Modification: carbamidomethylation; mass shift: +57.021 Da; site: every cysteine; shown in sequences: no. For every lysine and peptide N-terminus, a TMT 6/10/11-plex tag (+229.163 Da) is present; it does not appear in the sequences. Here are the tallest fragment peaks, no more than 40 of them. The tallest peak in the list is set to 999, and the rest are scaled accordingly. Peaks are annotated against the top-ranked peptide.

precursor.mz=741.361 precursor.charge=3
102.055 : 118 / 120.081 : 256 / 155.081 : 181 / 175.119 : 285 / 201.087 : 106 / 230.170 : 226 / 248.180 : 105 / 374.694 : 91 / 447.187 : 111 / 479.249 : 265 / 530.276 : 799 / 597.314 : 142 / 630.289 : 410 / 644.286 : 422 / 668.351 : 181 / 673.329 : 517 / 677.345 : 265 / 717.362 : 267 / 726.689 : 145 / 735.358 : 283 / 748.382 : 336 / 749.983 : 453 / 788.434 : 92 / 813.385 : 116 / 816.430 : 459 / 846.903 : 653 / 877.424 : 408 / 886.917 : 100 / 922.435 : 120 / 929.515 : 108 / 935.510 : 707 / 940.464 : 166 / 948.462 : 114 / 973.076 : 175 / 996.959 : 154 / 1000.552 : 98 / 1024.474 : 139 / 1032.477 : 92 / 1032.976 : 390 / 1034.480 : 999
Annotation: y1 175.119 | y5 597.314 | y6 668.351 | y9 935.510 | y13++ 673.329 | y16++ 846.903 | b3 530.276 | b4 677.345 | b5 748.382 | b6 877.424 | b7 948.462 | b8-NH3 1032.477 | precursor-H2O+++ 735.358 | PG internal 155.081 | AE internal 201.087 | immonium E 102.055 | immonium F 120.081 | cleaved tag 230.170
Call: GQDFAEATSEPGLAFAFGR with a sodium ion in place of a proton (+21.982 Da) (unlocalised)
Reliability: fairly confident, 90%
Protein's organism: Chaetomium thermophilum

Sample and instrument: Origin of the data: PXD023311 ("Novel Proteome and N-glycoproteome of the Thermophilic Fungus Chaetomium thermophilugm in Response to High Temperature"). The sample analysed here came from Thermochaetoides thermophila. Sample conditions: strain: CGMCC 3.17990; material: mycelium; medium: CCM medium; time: 3 days growth; temperature: 30, 50 and 55 °C mixed in one TMT set; fraction: 16. Proteolysis: trypsin. For these measurements the instrument was Q Exactive Plus and fragmentation was done by HCD.